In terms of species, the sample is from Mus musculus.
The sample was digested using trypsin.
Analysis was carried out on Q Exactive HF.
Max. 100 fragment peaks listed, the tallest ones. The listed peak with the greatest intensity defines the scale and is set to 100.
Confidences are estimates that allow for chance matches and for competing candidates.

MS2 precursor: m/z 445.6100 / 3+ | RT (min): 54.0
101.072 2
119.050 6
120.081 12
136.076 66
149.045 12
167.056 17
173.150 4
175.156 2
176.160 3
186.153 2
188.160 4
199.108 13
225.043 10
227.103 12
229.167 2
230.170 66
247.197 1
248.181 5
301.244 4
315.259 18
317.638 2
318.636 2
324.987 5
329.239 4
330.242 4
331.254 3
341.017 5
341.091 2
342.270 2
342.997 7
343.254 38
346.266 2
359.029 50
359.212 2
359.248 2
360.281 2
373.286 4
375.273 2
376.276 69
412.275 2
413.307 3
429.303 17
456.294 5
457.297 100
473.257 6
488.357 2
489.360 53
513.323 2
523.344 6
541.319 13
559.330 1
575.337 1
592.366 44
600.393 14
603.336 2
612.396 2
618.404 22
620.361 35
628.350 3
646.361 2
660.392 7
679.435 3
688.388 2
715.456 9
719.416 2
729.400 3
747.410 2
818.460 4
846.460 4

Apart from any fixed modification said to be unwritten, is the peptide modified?
Yes, the peptide has a TMT 6/10/11-plex tag on the N-terminus and a TMT 6/10/11-plex tag on K7.

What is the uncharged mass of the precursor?
The calculation (m/z − 1.00728) × 3 returns 1333.808 Da.

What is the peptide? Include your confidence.
[TMT6plex]-INYPEIK[TMT6plex]
Confidence: secure

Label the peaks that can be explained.
y1: 376.276
y2: 489.360
y3: 618.404
y4: 715.456
b1: 343.254
b2: 457.297
b3: 620.361
b5: 846.460
y1-NH3: 359.248
y3-H2O: 600.393
b3-NH3: 603.336
a1: 315.259
a2: 429.303
a3: 592.366
a5: 818.460
internal PE-CO: 199.108
internal PE: 227.103
imm Y: 136.076
whole tag: 230.170

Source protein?
Titin (Ttn, A2ASS6), residues 9569 to 9575.